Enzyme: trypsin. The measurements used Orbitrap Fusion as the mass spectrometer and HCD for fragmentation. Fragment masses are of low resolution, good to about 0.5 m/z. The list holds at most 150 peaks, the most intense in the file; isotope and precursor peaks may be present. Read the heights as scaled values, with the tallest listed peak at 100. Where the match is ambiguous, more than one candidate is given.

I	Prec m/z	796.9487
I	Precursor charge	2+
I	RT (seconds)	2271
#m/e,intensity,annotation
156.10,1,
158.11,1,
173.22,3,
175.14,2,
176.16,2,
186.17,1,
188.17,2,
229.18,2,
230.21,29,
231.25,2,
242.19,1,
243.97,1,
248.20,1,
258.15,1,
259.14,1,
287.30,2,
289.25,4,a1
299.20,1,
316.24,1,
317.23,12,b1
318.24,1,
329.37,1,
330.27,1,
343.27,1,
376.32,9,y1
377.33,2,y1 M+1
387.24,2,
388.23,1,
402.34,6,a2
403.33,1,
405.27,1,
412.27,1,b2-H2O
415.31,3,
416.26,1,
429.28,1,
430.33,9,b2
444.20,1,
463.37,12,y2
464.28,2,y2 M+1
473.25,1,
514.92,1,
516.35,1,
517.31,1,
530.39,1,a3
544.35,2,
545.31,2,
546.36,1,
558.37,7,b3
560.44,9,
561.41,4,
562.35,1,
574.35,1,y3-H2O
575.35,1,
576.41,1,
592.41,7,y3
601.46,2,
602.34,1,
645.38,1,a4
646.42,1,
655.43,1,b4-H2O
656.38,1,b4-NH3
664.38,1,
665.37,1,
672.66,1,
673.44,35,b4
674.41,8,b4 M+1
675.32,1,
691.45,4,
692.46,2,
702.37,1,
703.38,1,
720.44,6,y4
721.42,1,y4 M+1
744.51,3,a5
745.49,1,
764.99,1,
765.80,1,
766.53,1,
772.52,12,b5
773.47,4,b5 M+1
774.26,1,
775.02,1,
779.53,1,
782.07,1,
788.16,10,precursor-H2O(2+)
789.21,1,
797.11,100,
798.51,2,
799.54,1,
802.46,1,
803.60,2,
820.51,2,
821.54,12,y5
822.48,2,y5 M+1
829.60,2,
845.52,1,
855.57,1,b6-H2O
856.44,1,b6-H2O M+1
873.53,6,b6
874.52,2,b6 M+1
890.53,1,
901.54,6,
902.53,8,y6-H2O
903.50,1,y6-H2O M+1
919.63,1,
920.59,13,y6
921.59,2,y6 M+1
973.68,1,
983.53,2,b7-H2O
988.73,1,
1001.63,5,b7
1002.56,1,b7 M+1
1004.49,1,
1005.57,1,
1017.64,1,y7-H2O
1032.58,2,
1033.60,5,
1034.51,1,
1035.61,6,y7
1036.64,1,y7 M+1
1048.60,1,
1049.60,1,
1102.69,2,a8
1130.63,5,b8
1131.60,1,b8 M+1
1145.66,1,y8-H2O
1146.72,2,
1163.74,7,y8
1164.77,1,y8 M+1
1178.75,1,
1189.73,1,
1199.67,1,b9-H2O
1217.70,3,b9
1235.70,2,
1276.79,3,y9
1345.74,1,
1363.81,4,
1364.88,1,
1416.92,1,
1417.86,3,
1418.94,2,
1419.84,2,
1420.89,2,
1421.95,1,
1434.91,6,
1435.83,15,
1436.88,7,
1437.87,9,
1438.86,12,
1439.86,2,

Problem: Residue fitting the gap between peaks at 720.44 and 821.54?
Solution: The gap amounts to 101.10; the matching residue is threonine (T) at residue mass 101.05.

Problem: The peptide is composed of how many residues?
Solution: 10 amino acid residues.

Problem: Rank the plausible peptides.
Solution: (tmt)-SIQDVTQESK(tmt)
Estimated confidence: high, 99%

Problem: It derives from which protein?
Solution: Extended synaptotagmin-1 (ESYT1, Q9BSJ8), residues 506 to 515.

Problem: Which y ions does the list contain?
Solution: y1, y2, y3, y4, y5, y6, y7, y8 and y9.

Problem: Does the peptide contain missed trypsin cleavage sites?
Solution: Missed sites: 0.

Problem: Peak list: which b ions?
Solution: b1, b2, b3, b4, b5, b6, b7, b8 and b9.